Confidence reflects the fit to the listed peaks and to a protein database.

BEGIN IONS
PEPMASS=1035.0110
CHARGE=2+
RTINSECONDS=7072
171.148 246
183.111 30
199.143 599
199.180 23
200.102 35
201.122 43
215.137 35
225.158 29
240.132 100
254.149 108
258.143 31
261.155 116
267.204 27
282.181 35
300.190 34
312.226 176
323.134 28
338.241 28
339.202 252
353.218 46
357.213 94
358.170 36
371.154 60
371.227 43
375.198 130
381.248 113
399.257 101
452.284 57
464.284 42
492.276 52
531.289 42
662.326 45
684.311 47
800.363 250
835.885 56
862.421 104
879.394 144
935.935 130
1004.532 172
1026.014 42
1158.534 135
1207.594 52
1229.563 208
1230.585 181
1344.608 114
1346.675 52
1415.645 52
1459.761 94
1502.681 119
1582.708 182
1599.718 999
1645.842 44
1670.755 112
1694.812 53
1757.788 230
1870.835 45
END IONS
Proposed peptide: VVISAPSADAPMFVMGVNNK with a sodium ion in place of a proton (+21.982 Da) (unlocalised) - 0.90
Neutral mass: 2068.007 Da
Peak identities:
* 261.155 = y2
* 375.198 = y3
* 531.289 = y5
* 662.326 = y6
* 1207.594 = y11
* 1344.608 = y12
* 1415.645 = y13
* 1502.681 = y14
* 1599.718 = y15
* 800.363 = y15++
* 1670.755 = y16
* 835.885 = y16++
* 1757.788 = y17
* 879.394 = y17++
* 935.935 = y18++
* 199.143 = b2
* 312.226 = b3
* 399.257 = b4
* 862.421 = b9
* 1694.812 = b17
* 358.170 = y3-NH3
* 1582.708 = y15-NH3
* 381.248 = b4-H2O
* 452.284 = b5-H2O
* 171.148 = a2
* 1026.014 = precursor-H2O++
* 183.111 = internal IS-H2O
* 201.122 = internal IS
* 282.181 = internal VIS-H2O
* 300.190 = internal VIS
* 371.227 = internal VISA

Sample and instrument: Protein digestion was performed with trypsin. Spectra from Q Exactive.